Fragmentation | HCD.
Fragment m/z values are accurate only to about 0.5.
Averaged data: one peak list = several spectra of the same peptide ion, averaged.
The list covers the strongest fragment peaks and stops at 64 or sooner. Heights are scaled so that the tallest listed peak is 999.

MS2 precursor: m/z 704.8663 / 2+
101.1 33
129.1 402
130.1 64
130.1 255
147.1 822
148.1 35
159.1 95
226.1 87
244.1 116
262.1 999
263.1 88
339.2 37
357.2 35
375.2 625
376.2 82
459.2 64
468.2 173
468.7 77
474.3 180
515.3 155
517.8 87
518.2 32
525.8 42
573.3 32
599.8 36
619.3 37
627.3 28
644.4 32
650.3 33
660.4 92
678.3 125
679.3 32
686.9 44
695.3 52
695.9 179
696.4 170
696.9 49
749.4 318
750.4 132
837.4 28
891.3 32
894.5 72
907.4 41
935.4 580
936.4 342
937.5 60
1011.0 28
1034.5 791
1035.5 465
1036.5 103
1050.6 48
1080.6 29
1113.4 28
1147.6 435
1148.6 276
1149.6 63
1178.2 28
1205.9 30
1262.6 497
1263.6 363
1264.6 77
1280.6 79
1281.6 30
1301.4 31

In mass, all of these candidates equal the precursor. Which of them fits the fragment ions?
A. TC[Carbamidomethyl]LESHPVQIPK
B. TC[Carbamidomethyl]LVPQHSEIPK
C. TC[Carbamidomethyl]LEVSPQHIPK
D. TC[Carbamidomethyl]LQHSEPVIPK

Choice B (TC[Carbamidomethyl]LVPQHSEIPK). Ion matches (b and y): 9 for A, 13 for B, 9 for C and 9 for D.

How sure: almost certain, 99%
Peak assignments: {"147.1": "y_1", "573.3": "y_5", "935.4": "y_8", "1034.5": "y_9", "1147.6": "y_10", "262.1": "b_2", "375.2": "b_3", "474.3": "b_4", "1262.6": "b_11", "129.1": "y_1-H2O", "226.1": "y_2-H2O", "339.2": "y_3-H2O", "244.1": "y_2 or b_2-H2O", "468.2": "y_8++ or y_4-H2O", "517.8": "y_9++ or b_9-H2O++", "695.9": "parent-H2O++", "376.2": "b_3 isotope", "936.4": "y_8 isotope", "1035.5": "y_9 isotope", "1263.6": "b_11 isotope"}